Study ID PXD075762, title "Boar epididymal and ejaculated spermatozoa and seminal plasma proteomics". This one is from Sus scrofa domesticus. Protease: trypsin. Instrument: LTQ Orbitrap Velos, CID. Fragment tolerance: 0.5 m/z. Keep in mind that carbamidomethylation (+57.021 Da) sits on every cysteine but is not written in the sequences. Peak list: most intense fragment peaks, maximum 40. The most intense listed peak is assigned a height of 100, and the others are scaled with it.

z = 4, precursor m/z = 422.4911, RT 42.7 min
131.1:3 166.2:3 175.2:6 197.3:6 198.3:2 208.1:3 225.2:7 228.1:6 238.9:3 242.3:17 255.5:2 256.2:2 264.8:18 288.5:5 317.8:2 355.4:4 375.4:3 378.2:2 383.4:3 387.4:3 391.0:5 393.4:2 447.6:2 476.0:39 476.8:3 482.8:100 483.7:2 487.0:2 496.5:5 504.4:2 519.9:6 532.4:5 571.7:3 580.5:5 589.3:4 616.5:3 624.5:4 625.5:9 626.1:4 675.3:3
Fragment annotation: 175.2 is y1; 264.8 is y4²⁺; 476.0 is y8²⁺; 532.4 is y9²⁺; 482.8 is y12³⁺; 242.3 is b2; 624.5 is b5; 580.5 is b10²⁺; 625.5 is y10²⁺ or y5-H2O
Suggested sequence: IQPVWIGLHDPQKR
Probability correct: 99%
Not ruled out: -
Mods: none
Monoisotopic mass: 1685.9366 Da
Share of listed intensity explained: 66%
Bonds covered: 5 of 13
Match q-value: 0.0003